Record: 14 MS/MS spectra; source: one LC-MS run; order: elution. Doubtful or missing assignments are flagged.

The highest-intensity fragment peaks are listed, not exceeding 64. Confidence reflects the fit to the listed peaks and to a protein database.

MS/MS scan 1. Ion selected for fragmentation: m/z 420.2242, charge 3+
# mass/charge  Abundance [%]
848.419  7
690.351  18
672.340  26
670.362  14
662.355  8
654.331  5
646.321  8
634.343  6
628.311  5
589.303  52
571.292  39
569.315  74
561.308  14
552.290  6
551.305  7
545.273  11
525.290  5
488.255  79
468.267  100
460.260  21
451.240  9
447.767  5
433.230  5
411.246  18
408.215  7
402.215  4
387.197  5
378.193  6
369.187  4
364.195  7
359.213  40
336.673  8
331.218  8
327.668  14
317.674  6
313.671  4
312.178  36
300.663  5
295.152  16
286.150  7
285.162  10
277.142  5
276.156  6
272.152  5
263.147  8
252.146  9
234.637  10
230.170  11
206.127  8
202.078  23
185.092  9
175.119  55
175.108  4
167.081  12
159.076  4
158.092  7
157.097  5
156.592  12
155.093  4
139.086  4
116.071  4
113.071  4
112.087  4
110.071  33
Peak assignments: 175.119 = y1, 312.178 = y2, 156.592 = y2^2, 411.246 = y3, 206.127 = y3^2, 468.267 = y4, 234.637 = y4^2, 569.315 = y5, 285.162 = y5^2, 670.362 = y6, 359.213 = b1, 488.255 = b2, 589.303 = b3, 690.351 = b4, 848.419 = b6, 158.092 = y1-17, 295.152 = y2-17, 451.240 = y4-17, 551.305 = y5-18, 552.290 = y5-17, 276.156 = y5-18^2, 571.292 = b3-18, 672.340 = b4-18, 331.218 = a1, 460.260 = a2, 561.308 = a3, 662.355 = a4, 157.097 = internal GV, 159.076 = internal TG, 110.071 = immonium H, 112.087 = immonium R-17, 230.170 = tag ion
Top candidate: (tmt)-EETTTGVHR
Probability: 0.99
Modifications: a TMT 6/10/11-plex tag on the N-terminus | Order not fixed by the main ion series: none

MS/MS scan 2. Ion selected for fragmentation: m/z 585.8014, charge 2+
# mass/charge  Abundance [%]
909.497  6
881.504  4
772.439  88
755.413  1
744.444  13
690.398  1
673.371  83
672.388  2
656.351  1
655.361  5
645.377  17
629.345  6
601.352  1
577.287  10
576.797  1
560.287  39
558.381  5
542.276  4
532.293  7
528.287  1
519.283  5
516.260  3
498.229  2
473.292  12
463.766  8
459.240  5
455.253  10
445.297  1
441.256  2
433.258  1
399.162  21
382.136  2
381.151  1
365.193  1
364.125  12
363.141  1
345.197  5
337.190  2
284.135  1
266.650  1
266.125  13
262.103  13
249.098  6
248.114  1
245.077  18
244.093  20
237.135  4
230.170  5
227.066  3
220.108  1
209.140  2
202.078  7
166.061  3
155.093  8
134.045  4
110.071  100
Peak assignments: 134.045 = y1, 262.103 = y2, 399.162 = y3, 498.229 = y4, 345.197 = b1, 459.240 = b2, 560.287 = b3, 673.371 = b4, 772.439 = b5, 909.497 = b6, 455.253 = b6^2, 519.283 = b7^2, 244.093 = y2-18, 245.077 = y2-17, 381.151 = y3-18, 382.136 = y3-17, 542.276 = b3-18, 655.361 = b4-18, 656.351 = b4-17, 755.413 = b5-17, 532.293 = a3, 645.377 = a4, 744.444 = a5, 881.504 = a6, 576.797 = prec-18^2, 577.287 = prec-17^2, 209.140 = internal VH-28, 237.135 = internal VH, 266.125 = internal HQ, 365.193 = internal VHQ, 110.071 = immonium H, 230.170 = tag ion
Top candidate: (tmt)-DNTLVHQD
Probability: 0.99
Modifications: a TMT 6/10/11-plex tag on the N-terminus | Order not fixed by the main ion series: none

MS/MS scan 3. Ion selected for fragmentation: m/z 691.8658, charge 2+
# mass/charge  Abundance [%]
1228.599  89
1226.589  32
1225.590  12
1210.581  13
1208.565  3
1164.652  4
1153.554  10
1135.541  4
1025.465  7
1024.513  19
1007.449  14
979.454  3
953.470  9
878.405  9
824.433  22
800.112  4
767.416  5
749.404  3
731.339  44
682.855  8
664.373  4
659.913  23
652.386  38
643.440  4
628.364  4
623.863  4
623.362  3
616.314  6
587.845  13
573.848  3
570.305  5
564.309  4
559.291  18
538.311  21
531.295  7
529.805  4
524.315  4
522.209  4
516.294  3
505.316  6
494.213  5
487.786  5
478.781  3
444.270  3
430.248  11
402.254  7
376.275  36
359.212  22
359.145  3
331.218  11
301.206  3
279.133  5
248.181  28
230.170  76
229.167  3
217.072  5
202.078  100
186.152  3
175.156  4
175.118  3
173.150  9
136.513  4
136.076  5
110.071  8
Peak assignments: 376.275 = y1, 505.316 = y2, 652.386 = y3, 767.416 = y4, 824.433 = y5, 953.470 = y6, 1024.513 = y7, 359.212 = b1, 430.248 = b2, 559.291 = b3, 616.314 = b4, 731.339 = b5, 878.405 = b6, 1007.449 = b7, 749.404 = y4-18, 331.218 = a1, 402.254 = a2, 531.295 = a3, 979.454 = a7, 682.855 = prec-18^2, 230.170 = tag ion
Top candidate: (tmt)-EAEGDFEK(tmt)
Probability: 0.99
Modifications: a TMT 6/10/11-plex tag on the N-terminus and a TMT 6/10/11-plex tag on K8 | Order not fixed by the main ion series: none

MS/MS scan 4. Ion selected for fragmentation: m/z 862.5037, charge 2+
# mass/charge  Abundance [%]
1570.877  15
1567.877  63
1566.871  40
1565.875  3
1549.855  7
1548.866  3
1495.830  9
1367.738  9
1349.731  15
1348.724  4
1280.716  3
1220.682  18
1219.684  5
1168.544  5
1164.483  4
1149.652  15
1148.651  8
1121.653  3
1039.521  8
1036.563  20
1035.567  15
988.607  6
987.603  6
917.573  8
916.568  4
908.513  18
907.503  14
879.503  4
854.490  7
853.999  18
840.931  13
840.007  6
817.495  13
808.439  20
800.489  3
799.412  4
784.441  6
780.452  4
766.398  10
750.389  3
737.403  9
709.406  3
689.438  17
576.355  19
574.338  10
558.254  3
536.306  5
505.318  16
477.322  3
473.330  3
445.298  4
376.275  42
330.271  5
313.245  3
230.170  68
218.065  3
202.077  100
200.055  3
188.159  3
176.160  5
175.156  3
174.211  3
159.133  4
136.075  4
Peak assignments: 376.275 = y1, 505.318 = y2, 576.355 = y3, 689.438 = y4, 817.495 = y5, 916.568 = y6, 987.603 = y7, 445.298 = b2, 574.338 = b3, 737.403 = b4, 808.439 = b5, 907.503 = b6, 1035.567 = b7, 1148.651 = b8, 1219.684 = b9, 1348.724 = b10, 330.271 = a1, 709.406 = a4, 136.075 = immonium Y, 230.170 = tag ion, 988.607 = y7+i
Top candidate: K(tmt)SEYAVQLAEK(tmt)
Probability: 0.75
Other candidates: (tmt)-KSEYAVQLAEK(tmt), 0.25
Same sequence; the site is what is uncertain.

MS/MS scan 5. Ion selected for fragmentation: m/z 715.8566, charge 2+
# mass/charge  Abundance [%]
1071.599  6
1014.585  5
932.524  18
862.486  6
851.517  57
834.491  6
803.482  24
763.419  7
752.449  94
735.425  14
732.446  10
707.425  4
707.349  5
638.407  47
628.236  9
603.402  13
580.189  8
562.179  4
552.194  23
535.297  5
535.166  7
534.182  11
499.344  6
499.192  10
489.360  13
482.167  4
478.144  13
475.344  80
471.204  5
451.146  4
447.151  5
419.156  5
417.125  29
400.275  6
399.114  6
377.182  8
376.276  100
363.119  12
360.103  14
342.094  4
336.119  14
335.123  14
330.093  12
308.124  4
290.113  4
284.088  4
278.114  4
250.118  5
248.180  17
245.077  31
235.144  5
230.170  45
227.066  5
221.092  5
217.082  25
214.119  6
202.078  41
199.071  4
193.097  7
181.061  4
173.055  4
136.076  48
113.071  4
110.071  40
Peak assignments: 376.276 = y1, 475.344 = y2, 638.407 = y3, 752.449 = y4, 851.517 = y5, 1014.585 = y6, 1071.599 = y7, 245.077 = b2, 360.103 = b3, 417.125 = b4, 580.189 = b5, 735.425 = y4-17, 834.491 = y5-17, 227.066 = b2-18, 342.094 = b3-18, 399.114 = b4-18, 562.179 = b5-18, 217.082 = a2, 552.194 = a5, 173.055 = internal DG, 193.097 = internal GY-28, 214.119 = internal VN, 221.092 = internal GY, 250.118 = internal NY-28, 278.114 = internal NY, 336.119 = internal DGY, 377.182 = internal YVN, 136.076 = immonium Y, 230.170 = tag ion
Top candidate: DEDGYVNYVK(tmt)
Probability: 0.99
Modifications: a TMT 6/10/11-plex tag on K10 | Order not fixed by the main ion series: D1-E2

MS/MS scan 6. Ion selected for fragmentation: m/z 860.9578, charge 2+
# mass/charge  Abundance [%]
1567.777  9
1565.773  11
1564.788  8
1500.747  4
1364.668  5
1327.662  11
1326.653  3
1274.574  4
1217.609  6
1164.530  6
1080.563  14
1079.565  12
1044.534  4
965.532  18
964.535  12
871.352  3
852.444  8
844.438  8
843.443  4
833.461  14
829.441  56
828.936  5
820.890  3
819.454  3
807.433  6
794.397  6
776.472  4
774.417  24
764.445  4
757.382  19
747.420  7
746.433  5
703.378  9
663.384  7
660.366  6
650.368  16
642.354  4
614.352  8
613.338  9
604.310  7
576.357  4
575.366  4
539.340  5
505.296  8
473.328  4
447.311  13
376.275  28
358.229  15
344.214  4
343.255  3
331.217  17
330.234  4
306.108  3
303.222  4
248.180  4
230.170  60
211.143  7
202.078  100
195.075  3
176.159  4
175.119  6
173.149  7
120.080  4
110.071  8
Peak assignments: 376.275 = y1, 447.311 = y2, 576.357 = y3, 663.384 = y4, 776.472 = y5, 964.535 = y7, 1079.565 = y8, 358.229 = b1, 505.296 = b2, 642.354 = b3, 757.382 = b4, 330.234 = a1, 614.352 = a3, 852.444 = prec-17^2, 110.071 = immonium H, 120.080 = immonium F, 230.170 = tag ion, 1080.563 = y8+i
Top candidate: (tmt)-QFHN(deam)GMLSEAK(tmt)
Probability: 0.90
Modifications: a TMT 6/10/11-plex tag on the N-terminus, deamidation on N4 and a TMT 6/10/11-plex tag on K11 | Order not fixed by the main ion series: G5-M6

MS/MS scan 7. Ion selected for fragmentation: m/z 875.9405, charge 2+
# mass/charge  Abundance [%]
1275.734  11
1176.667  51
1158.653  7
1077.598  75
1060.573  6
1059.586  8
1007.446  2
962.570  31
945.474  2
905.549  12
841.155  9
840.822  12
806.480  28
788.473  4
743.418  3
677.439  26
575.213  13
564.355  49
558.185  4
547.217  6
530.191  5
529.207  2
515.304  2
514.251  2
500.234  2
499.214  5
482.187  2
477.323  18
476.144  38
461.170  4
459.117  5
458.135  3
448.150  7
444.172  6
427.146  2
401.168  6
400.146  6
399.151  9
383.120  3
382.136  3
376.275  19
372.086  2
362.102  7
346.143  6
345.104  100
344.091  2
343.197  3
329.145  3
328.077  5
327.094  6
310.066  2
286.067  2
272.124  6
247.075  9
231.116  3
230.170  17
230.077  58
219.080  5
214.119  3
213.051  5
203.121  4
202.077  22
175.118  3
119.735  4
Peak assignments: -
Top candidate: not identified

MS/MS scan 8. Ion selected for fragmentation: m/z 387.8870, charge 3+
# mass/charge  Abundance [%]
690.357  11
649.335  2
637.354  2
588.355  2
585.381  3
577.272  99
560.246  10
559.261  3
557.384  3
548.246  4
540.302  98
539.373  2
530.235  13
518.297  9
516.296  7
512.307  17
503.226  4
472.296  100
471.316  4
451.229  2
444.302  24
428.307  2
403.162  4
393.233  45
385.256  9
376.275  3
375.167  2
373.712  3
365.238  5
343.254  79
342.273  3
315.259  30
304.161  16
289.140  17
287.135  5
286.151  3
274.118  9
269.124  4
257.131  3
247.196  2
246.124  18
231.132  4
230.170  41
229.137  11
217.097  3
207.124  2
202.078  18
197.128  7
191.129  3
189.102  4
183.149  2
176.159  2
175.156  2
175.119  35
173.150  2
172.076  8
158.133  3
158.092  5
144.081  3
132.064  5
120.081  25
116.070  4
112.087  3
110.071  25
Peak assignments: 175.119 = y1, 304.161 = y2, 451.229 = y3, 577.272 = y5, 289.140 = y5^2, 690.357 = y6, 343.254 = b1, 472.296 = b2, 585.381 = b3, 158.092 = y1-17, 286.151 = y2-18, 287.135 = y2-17, 503.226 = y4-17, 559.261 = y5-18, 560.246 = y5-17, 315.259 = a1, 444.302 = a2, 557.384 = a3, 189.102 = internal S(-h2o)F-28, 217.097 = internal S(-h2o)F, 274.118 = internal GS(-h2o)F, 403.162 = internal GS(-h2o)FE, 112.087 = immonium R-17, 120.081 = immonium F, 230.170 = tag ion
Top candidate: (tmt)-IEIGS(-h2o)FER
Probability: 0.90
Modifications: a TMT 6/10/11-plex tag on the N-terminus and dehydration on S5 | Order not fixed by the main ion series: G4-S5

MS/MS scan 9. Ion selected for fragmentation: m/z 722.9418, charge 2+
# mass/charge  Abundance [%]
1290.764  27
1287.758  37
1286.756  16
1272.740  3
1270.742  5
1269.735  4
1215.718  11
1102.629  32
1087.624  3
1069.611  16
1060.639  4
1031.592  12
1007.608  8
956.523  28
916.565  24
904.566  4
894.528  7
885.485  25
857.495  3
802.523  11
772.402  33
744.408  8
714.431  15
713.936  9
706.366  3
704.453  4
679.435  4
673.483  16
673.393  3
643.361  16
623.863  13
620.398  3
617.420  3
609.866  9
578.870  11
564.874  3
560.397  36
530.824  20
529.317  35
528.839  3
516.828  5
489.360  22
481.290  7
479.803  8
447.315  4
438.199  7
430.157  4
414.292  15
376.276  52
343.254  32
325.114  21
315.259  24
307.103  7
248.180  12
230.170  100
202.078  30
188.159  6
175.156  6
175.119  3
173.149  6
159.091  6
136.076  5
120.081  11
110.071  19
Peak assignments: 376.276 = y1, 489.360 = y2, 560.397 = y3, 673.483 = y4, 802.523 = y5, 916.565 = y6, 1031.592 = y7, 1102.629 = y8, 343.254 = b1, 414.292 = b2, 529.317 = b3, 643.361 = b4, 772.402 = b5, 885.485 = b6, 956.523 = b7, 1069.611 = b8, 315.259 = a1, 744.408 = a5, 857.495 = a6, 713.936 = prec-18^2, 714.431 = prec-17^2, 430.157 = internal AN(deam)NE, 230.170 = tag ion
Top candidate: (tmt)-IAN(deam)NEIALK(tmt)
Probability: 0.99
Modifications: a TMT 6/10/11-plex tag on the N-terminus, deamidation on N3 and a TMT 6/10/11-plex tag on K9 | Order not fixed by the main ion series: none

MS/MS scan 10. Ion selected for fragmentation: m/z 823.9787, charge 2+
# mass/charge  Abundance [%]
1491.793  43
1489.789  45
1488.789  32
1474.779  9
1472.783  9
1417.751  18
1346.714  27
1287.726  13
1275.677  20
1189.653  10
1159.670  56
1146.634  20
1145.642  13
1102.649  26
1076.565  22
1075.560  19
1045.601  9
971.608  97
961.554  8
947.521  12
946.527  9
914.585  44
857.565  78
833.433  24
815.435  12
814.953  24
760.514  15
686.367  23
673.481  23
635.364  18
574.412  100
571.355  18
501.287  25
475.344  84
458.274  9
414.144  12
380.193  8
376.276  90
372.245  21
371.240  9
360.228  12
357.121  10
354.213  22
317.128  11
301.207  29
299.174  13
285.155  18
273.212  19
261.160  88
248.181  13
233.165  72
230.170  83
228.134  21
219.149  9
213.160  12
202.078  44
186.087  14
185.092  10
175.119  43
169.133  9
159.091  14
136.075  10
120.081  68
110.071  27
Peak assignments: 376.276 = y1, 475.344 = y2, 574.412 = y3, 673.481 = y4, 760.514 = y5, 857.565 = y6, 914.585 = y7, 971.608 = y8, 1102.649 = y9, 1159.670 = y10, 1287.726 = y11, 261.160 = b2, 360.228 = b3, 635.364 = y11-18^2, 233.165 = a2, 185.092 = internal PS, 186.087 = internal QG, 228.134 = internal VQ, 285.155 = internal VQG, 317.128 = internal QGM, 120.081 = immonium F, 230.170 = tag ion
Top candidate: LFVQGMGGPSVVVK(tmt)
Probability: 0.99
Modifications: a TMT 6/10/11-plex tag on K14 | Order not fixed by the main ion series: L1-F2

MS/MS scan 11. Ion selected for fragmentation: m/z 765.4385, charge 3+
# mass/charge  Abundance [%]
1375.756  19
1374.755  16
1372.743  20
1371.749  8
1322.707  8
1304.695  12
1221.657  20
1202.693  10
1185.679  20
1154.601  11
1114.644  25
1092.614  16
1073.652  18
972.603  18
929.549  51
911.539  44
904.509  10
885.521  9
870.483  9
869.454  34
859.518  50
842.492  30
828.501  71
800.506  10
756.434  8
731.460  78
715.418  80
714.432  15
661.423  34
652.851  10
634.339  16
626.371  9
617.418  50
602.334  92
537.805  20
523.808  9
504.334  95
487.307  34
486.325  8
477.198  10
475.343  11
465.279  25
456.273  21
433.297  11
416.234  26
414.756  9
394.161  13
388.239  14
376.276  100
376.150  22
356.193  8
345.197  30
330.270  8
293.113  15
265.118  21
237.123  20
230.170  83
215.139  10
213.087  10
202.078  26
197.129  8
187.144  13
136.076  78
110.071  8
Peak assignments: 376.276 = y1, 504.334 = y2, 617.418 = y3, 731.460 = y4, 859.518 = y5, 972.603 = y6, 1073.652 = y7, 1202.693 = y8, 904.509 = y13^2, 487.307 = b2, 602.334 = b3, 715.418 = b4, 828.501 = b5, 414.756 = b5^2, 929.549 = b6, 465.279 = b6^2, 1092.614 = b7, 1221.657 = b8, 1322.707 = b9, 486.325 = y2-18, 714.432 = y4-17, 842.492 = y5-17, 911.539 = b6-18, 456.273 = b6-18^2, 537.805 = b7-18^2, 1304.695 = b9-18, 652.851 = b9-18^2, 330.270 = a1, 800.506 = a5, 187.144 = internal LT-28, 197.129 = internal LT-18, 215.139 = internal LT, 237.123 = internal TY-28, 265.118 = internal TY, 293.113 = internal YE, 356.193 = internal LQN, 376.150 = internal TYE-18, 394.161 = internal TYE, 136.076 = immonium Y, 230.170 = tag ion
Top candidate: K(tmt)EDILTYETLQNLQK(tmt)
Probability: 0.98
Modifications: a TMT 6/10/11-plex tag on K1 and a TMT 6/10/11-plex tag on K15 | Order not fixed by the main ion series: K1-E2

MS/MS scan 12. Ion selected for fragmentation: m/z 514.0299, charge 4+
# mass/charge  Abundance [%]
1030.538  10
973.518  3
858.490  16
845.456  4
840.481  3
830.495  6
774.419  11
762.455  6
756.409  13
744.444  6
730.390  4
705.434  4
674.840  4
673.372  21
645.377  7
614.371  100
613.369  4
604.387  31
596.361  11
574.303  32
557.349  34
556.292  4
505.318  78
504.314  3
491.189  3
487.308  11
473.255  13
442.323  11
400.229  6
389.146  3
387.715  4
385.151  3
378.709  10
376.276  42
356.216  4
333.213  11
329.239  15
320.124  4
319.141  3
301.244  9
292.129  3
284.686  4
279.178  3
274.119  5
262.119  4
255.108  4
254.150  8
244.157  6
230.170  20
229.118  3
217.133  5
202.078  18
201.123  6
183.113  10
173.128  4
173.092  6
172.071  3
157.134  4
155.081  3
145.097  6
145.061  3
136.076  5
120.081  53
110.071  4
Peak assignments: 376.276 = y1, 505.318 = y2, 604.387 = y3, 705.434 = y4, 762.455 = y5, 329.239 = b1, 442.323 = b2, 557.349 = b3, 614.371 = b4, 858.490 = b6, 973.518 = b7, 1030.538 = b8, 487.308 = y2-18, 244.157 = y2-18^2, 744.444 = y5-18, 596.361 = b4-18, 840.481 = b6-18, 301.244 = a1, 830.495 = a6, 155.081 = internal GP, 172.071 = internal NG, 173.128 = internal TV-28, 183.113 = internal TV-18, 201.123 = internal TV, 229.118 = internal ID, 262.119 = internal FN, 319.141 = internal GFN, 320.124 = internal FN(deam)G, 120.081 = immonium F, 230.170 = tag ion
Top candidate: (tmt)-VIDGPFN(deam)GFNGTVEK(tmt)
Probability: 0.90
Modifications: a TMT 6/10/11-plex tag on the N-terminus, deamidation on N7 and a TMT 6/10/11-plex tag on K15 | Order not fixed by the main ion series: P5-F6, F9-N10

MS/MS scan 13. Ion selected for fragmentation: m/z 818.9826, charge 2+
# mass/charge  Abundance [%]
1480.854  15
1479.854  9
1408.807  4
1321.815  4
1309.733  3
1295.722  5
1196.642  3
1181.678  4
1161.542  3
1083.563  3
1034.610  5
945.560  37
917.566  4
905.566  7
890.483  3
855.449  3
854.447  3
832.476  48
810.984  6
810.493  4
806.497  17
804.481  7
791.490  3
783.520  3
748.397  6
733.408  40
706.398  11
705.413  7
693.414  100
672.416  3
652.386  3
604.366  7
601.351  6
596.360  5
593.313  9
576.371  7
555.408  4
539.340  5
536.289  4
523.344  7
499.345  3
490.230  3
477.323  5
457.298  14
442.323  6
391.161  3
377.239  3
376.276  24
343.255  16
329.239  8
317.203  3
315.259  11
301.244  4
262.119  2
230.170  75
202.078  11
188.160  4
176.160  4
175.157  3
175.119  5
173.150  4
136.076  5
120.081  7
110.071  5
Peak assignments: 376.276 = y1, 523.344 = y2, 652.386 = y3, 854.447 = y5, 329.239 = b1, 442.323 = b2, 555.408 = b3, 783.520 = b5, 301.244 = a1, 120.081 = immonium F, 230.170 = tag ion, 855.449 = y5+i
Top candidate: (tmt)-VILLN(deam)SDEFK(tmt)
Probability: 0.75
Other candidates: something unlisted, 0.25

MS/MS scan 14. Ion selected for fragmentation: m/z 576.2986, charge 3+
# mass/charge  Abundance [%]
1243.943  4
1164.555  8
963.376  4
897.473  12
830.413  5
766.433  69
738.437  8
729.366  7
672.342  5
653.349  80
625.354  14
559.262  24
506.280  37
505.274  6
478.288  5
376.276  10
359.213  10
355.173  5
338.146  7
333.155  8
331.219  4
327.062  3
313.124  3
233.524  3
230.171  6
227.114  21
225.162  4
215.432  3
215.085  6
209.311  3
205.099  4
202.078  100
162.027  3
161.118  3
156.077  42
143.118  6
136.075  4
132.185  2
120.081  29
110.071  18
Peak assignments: 156.077 = y1, 227.114 = y2, 355.173 = y3, 559.262 = y5, 672.342 = y6, 729.366 = y7, 830.413 = y8, 359.213 = b1, 506.280 = b2, 653.349 = b3, 766.433 = b4, 897.473 = b5, 338.146 = y3-17, 331.219 = a1, 478.288 = a2, 625.354 = a3, 738.437 = a4, 205.099 = internal GF, 333.155 = internal GFQ, 110.071 = immonium H, 120.081 = immonium F, 230.171 = tag ion
Top candidate: (tmt)-EFFLMTGLGFQAH
Probability: 0.99
Modifications: a TMT 6/10/11-plex tag on the N-terminus | Order not fixed by the main ion series: G9-F10

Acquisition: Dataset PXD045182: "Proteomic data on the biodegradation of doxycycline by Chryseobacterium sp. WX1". The biological source of the sample is Chryseobacterium sp. P567. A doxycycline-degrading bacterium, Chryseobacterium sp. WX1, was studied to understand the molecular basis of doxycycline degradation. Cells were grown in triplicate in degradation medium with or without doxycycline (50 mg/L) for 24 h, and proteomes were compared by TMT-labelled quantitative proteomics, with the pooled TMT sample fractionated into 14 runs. Sample details: strain: WX1; material: cells; time: 24 h; medium: doxycycline degradation medium. Peptides were generated by digestion with trypsin. Instrument: Orbitrap Exploris 480, HCD.